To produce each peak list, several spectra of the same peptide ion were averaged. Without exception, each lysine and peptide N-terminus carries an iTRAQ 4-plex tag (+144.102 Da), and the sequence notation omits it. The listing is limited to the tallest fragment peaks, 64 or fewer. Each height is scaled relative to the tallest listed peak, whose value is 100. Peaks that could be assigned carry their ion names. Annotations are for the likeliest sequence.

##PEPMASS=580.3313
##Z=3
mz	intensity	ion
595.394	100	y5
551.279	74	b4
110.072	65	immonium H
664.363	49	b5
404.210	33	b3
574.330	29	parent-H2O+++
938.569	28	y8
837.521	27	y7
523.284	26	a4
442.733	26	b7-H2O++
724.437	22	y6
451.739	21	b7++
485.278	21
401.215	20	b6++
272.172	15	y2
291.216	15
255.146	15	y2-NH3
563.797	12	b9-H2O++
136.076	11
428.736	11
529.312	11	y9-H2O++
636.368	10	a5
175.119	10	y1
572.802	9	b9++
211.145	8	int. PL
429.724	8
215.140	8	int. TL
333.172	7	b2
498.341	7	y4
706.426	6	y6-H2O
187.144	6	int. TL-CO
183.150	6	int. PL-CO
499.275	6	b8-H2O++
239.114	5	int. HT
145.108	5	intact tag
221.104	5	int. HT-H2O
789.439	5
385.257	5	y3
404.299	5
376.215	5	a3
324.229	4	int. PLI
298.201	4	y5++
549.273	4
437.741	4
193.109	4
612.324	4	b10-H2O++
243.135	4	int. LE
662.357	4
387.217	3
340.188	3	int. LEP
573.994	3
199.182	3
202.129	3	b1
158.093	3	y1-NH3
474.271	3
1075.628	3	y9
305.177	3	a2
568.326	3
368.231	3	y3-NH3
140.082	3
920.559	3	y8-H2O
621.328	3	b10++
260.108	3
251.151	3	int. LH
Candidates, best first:
  GMAFLHTLEPLIPR [99%]
Calculated monoisotopic mass: 1737.9722 Da | Backbone bonds with an ion: 13 of 13 | Order taken from the database: none

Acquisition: Origin (species): Plasmodium falciparum. Fragmentation | HCD.